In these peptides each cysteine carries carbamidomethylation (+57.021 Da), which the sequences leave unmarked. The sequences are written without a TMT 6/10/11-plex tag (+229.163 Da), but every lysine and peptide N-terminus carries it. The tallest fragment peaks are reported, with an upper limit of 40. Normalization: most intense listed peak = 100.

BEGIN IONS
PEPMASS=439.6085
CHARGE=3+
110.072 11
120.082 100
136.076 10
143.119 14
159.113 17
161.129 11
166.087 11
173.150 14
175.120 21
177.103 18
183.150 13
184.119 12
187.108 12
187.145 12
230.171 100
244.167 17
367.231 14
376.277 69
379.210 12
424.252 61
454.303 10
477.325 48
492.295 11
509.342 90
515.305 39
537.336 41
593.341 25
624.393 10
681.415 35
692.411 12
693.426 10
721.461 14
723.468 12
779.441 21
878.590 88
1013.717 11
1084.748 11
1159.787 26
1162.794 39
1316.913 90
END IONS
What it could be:
1. HGIVGFTK [confident, 99%]
Mods: only the fixed ones
Molecular formula: C56[13C]8H103N13[15N]2O14
Calculated monoisotopic mass: 1315.8018 Da
Error: +1.4 ppm
Matched intensity: 50%
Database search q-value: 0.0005
Source protein: D-beta-hydroxybutyrate dehydrogenase (hbdH1, Q9X6U2)
Neutral mass: 1315.804 Da
Order taken from the database: none
Ion assignments:
mz,ion
110.072,immonium H
120.082,immonium F
184.119,b1++
230.171,intact tag
367.231,b1
376.277,y1
424.252,b2
477.325,y2
509.342,a3
537.336,b3
624.393,y3
681.415,y4
693.426,b5

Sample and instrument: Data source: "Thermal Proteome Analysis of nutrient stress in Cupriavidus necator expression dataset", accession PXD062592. Species sampled: Cupriavidus necator H16. Sample conditions: strain: H16; material: cells. The digest was prepared with trypsin. Data were collected on Q Exactive. Multiply charged fragments may be listed at their singly charged m/z, since the data were charge-deconvoluted.